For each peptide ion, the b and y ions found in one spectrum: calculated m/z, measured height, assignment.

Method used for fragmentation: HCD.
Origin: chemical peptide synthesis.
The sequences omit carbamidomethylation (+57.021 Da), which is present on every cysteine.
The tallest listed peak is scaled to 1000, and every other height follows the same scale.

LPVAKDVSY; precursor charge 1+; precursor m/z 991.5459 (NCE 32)
624.3715 ... 1000 "b6"
723.4399 ... 868 "b7"
381.2496 ... 541 "b4"
611.3035 ... 526 "y5"
211.1441 ... 478 "b2"
310.2125 ... 429 "b3"
509.3446 ... 404 "b5"
682.3406 ... 358 "y6"
810.4720 ... 302 "b8"
878.4618 ... 174 "y8"
269.1132 ... 73 "y2"

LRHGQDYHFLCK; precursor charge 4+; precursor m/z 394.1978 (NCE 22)
354.1828 ... 1000 "b6 2+"
434.2127 ... 713 "y6 2+"
504.2439 ... 415 "b8 2+"
567.2960 ... 389 "y4"
420.2275 ... 302 "y3"
336.4984 ... 260 "b8 3+"
284.1516 ... 232 "y4 2+"
307.1435 ... 206 "y2"
491.7262 ... 177 "y7 2+"
296.6693 ... 142 "b5 2+"
435.7145 ... 138 "b7 2+"
584.2662 ... 113 "y9 2+"
577.7781 ... 113 "b9 2+"
352.6811 ... 110 "y5 2+"
204.1293 ... 104 "b3 2+"
870.4217 ... 102 "b7"
385.5212 ... 62 "b9 3+"
487.5666 ... 52 "y11 3+"
407.2514 ... 51 "b3"
147.1128 ... 40 "y1"
270.1924 ... 38 "b2"
634.3202 ... 35 "b10 2+"
389.8466 ... 32 "y9 3+"

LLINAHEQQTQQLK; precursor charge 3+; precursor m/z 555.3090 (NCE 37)
227.1754 ... 1000 "b2"
147.1128 ... 875 "y1"
570.2938 ... 680 "y9 2+"
1002.5214 ... 640 "y8"
260.1969 ... 440 "y2"
873.4789 ... 344 "y7"
605.8124 ... 341 "y10 2+"
617.3617 ... 293 "y5"
1139.5803 ... 288 "y9"
719.3759 ... 254 "y12 2+"
745.4203 ... 220 "y6"
388.2554 ... 161 "y3"
662.8339 ... 141 "y11 2+"
775.9179 ... 141 "y13 2+"

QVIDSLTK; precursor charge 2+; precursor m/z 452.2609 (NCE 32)
563.3035 ... 1000 "y5"
676.3876 ... 793 "y6"
248.1605 ... 564 "y2"
448.2766 ... 481 "y4"
147.1128 ... 299 "y1"
361.2445 ... 103 "y3"
775.4560 ... 84 "y7"
338.6974 ... 73 "y6 2+"
228.1343 ... 73 "b2"
757.4091 ... 21 "b7"
341.2183 ... 12 "b3"

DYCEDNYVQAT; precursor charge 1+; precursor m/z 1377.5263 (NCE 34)
960.3040 ... 1000 "b7"
439.1282 ... 579 "b3"
568.1708 ... 529 "b4"
683.1978 ... 387 "b5"
797.2407 ... 367 "b6"
279.0975 ... 241 "b2"
1059.3724 ... 85 "b8"
120.0655 ... 66 "y1"
319.1612 ... 62 "y3"

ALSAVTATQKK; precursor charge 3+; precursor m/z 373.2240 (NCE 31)
676.3988 ... 1000 "y6"
147.1128 ... 499 "y1"
775.4672 ... 338 "y7"
575.3511 ... 326 "y5"
185.1284 ... 260 "b2"
504.3140 ... 201 "y4"
275.2078 ... 156 "y2"
388.2372 ... 156 "y7 2+"
338.7030 ... 151 "y6 2+"
467.2718 ... 61 "y9 2+"
423.7558 ... 60 "y8 2+"

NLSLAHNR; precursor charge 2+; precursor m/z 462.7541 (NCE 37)
697.3740 ... 1000 "y6"
497.2579 ... 453 "y4"
610.3420 ... 322 "y5"
228.1343 ... 226 "b2"
426.2208 ... 224 "y3"
175.1190 ... 144 "y1"
289.1619 ... 113 "y2"
249.1326 ... 68 "y4 2+"
349.1906 ... 64 "y6 2+"
305.6746 ... 50 "y5 2+"
315.1663 ... 37 "b3"
810.4581 ... 28 "y7"
405.7327 ... 11 "y7 2+"
499.2875 ... 4 "b5"